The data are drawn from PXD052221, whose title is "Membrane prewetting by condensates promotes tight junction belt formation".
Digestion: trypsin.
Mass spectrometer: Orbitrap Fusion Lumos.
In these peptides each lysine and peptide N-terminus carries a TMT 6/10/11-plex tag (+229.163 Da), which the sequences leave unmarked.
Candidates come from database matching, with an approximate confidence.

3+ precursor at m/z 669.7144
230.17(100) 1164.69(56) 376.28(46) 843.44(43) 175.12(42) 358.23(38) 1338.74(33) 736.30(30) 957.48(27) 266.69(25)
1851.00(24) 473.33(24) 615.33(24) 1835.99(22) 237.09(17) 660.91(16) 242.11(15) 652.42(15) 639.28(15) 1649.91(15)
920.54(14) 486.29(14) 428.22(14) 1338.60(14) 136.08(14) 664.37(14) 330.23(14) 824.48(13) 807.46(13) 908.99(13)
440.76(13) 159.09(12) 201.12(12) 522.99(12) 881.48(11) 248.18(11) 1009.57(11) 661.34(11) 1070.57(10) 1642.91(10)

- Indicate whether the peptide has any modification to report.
  None.

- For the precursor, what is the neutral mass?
  Mass (neutral) 2006.121 Da, computed as (m/z − 1.00728) × 3.

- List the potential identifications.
  QQELDNLLYEKR
Reliability: 0.99
Other contenders: none found

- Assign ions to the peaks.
  136.08 imm Y, 175.12 y(1), 230.17 whole tag, 266.69 y(2)^2+, 330.23 a(1), 358.23 b(1), 486.29 b(2), 615.33 b(3), 807.46 y(4)-17, 824.48 y(4), 843.44 b(5), 920.54 y(5)-17, 957.48 b(6), 1070.57 b(7), 1164.69 y(7), 1649.91 y(11)